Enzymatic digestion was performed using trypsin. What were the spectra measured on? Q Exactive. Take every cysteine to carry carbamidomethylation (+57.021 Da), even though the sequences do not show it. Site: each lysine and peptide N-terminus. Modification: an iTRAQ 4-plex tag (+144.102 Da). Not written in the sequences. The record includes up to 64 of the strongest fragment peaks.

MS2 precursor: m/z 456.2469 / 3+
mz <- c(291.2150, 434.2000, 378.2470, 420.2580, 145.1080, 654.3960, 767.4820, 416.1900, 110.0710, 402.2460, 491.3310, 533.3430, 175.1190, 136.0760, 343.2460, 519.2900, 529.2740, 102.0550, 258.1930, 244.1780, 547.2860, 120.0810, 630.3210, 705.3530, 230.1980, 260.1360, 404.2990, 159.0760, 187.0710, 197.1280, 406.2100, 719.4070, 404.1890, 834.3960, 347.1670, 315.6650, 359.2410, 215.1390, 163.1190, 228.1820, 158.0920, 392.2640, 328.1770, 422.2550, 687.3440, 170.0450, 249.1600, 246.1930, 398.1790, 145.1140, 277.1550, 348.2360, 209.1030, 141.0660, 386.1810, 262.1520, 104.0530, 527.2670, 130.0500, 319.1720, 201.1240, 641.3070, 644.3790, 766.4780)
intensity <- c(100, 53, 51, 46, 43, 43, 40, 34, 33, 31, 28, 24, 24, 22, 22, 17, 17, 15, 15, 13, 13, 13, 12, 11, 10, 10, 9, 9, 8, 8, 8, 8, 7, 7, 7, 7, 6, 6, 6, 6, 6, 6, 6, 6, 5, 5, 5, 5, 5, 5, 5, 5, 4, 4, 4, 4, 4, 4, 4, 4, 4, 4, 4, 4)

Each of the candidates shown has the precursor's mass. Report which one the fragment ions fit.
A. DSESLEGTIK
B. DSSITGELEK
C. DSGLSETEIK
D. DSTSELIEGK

B. Matched b and y ion counts: 4 for A, 10 for B, 7 for C and 4 for D.

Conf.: confident
Annotation: 291.22 = y1 +K, 420.26 = y2 +E, 533.34 = y3 +L, 719.41 = y5 +GE, 260.14 = b1 +D, 347.17 = b2 +S, 434.20 = b3 +S, 547.29 = b4 +I, 705.35 = b6 +TG, 834.40 = b7 +E, 402.25 = y2-H2O, 644.38 = y4-H2O, 416.19 = b3-H2O, 529.27 = b4-H2O, 630.32 = b5-H2O, 687.34 = b6-H2O, 319.17 = a2, 406.21 = a3, 519.29 = a4, 141.07 = TG-H2O internal, 159.08 = TG internal, 187.07 = GE internal, 197.13 = IT-H2O internal, 201.12 = SI internal, 215.14 = IT internal, 102.06 = imm E, 145.11 = cleaved tag